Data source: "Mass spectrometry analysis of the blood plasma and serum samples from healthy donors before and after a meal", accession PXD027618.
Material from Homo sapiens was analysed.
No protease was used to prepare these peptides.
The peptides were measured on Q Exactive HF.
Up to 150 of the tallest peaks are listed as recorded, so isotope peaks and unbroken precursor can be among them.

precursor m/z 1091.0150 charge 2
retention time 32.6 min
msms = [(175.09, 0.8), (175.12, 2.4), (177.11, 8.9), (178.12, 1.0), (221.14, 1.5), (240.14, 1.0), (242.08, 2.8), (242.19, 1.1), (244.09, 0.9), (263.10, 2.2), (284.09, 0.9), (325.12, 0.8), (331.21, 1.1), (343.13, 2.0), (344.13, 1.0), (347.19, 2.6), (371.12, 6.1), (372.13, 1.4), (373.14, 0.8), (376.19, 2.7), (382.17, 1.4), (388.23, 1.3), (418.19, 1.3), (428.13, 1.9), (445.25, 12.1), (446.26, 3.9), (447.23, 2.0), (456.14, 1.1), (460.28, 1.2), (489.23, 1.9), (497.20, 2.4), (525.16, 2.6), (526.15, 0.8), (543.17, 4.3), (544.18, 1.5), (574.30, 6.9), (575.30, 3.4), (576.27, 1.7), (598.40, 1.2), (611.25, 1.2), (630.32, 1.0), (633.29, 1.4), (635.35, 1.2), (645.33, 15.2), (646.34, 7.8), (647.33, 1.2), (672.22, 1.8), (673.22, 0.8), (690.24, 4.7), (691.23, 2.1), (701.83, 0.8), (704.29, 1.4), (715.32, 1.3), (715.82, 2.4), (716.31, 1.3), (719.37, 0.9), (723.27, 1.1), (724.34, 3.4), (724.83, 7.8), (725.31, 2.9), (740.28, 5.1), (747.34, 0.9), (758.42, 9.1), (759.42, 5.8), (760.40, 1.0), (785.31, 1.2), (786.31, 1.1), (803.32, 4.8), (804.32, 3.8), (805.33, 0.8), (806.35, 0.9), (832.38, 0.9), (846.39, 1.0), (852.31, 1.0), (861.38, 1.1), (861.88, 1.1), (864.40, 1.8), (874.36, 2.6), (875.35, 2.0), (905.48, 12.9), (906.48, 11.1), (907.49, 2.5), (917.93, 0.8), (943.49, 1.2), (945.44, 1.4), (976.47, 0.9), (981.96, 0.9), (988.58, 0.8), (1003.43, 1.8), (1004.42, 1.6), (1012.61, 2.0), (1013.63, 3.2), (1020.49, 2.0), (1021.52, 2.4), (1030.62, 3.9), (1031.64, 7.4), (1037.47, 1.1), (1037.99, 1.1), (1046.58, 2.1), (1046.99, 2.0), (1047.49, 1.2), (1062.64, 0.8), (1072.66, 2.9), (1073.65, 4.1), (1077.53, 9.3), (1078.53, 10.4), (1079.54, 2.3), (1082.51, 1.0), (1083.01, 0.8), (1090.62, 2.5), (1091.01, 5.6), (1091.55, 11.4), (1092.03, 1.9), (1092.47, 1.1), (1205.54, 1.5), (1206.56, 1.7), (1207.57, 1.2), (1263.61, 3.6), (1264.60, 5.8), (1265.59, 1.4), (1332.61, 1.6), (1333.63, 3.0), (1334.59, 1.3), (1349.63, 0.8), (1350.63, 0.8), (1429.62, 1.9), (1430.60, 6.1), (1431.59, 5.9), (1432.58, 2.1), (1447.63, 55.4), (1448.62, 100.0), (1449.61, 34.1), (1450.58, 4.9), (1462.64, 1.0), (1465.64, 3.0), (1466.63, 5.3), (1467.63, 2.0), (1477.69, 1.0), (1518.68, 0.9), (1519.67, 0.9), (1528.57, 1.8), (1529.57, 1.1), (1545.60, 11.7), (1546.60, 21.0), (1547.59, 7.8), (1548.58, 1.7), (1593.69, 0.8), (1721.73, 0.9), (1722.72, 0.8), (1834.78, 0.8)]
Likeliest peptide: AMKDEEKMEIQEMQLKEA
Estimated confidence: likely, 75%
Alternatives: AMKDEEKMELQEMQLKEA - unlikely, 10%
Fragment annotation (top candidate): 175.09 -> a2, 347.19 -> y3, 460.28 -> y4, 704.29 -> b6, 719.37 -> y6, 832.38 -> b7, 861.38 -> b14^2, 861.88 -> b14^2 13C, 917.93 -> b15^2, 976.47 -> y8, 981.96 -> b16^2, 1037.47 -> b17-H2O^2, 1037.99 -> b17-NH3^2, 1046.99 -> y17-NH3^2, 1047.49 -> y17-NH3^2 13C, 1082.51 -> precursor-NH3^2, 1083.01 -> precursor-NH3^2 13C, 1091.01 -> precursor^2, 1205.54 -> b10, 1332.61 -> y11-NH3, 1333.63 -> b11, 1349.63 -> y11, 1350.63 -> y11 13C, 1462.64 -> b12, 1593.69 -> b13, 1721.73 -> b14